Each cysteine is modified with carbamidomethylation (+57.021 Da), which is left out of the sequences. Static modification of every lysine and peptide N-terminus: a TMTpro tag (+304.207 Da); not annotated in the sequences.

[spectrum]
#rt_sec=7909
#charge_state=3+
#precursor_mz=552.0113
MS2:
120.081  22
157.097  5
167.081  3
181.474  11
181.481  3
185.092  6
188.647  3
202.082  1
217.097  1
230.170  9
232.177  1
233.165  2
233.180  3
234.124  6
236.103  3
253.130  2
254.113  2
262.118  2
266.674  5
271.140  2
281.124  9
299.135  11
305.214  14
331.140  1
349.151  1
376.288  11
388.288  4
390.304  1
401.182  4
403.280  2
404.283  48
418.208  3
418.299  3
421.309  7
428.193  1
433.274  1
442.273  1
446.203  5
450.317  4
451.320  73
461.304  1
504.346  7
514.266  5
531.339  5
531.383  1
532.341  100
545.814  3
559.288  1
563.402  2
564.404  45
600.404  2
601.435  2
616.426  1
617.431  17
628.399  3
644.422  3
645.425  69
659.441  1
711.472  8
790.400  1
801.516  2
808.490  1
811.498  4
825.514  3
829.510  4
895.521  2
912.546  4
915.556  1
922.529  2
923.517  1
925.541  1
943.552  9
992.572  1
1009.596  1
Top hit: VQLPSNFLK [0.99]
Modifications: only the fixed ones; Elemental formula: C65[13C]14H130N14[15N]4O19; Calculated monoisotopic mass: 1653.0111 Da; Mass error: +0.6 ppm; Intensity explained: 82%; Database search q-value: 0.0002; Species: Mus musculus; Residues whose order the peaks leave open: none
Fragment matches: 120.08 = immonium F | 157.10 = internal PS-CO | 167.08 = internal PS-H2O | 185.09 = internal PS | 202.08 = internal SN | 234.12 = internal NF-CO | 262.12 = internal NF | 281.12 = internal PSN-H2O | 299.14 = internal PSN | 305.21 = cleaved tag | 331.14 = internal SNF-H2O | 349.15 = internal SNF | 376.29 = a1 | 404.28 = b1 | 446.20 = internal PSNF | 451.32 = y1 | 504.35 = a2 | 532.34 = b2 | 559.29 = internal PSNFL | 564.40 = y2 | 617.43 = a3 | 628.40 = b3-NH3 | 645.43 = b3 | 711.47 = y3 | 801.52 = a5 | 808.49 = y4-NH3 | 811.50 = b5-H2O | 825.51 = y4 | 829.51 = b5 | 895.52 = y5-NH3 | 912.55 = y5 | 915.56 = a6 | 925.54 = b6-H2O | 943.55 = b6 | 992.57 = y6-NH3 | 1009.60 = y6

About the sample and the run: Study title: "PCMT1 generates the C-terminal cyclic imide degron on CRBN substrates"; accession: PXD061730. The study covers Homo sapiens and Mus musculus. Sample details: run type: fraction series; material: hippocampus; tmt channels: wild type and Crbn knockout mice (4 each); fraction: 10. Digestion: trypsin. Fragmentation was carried out by HCD, with Orbitrap Eclipse as the instrument.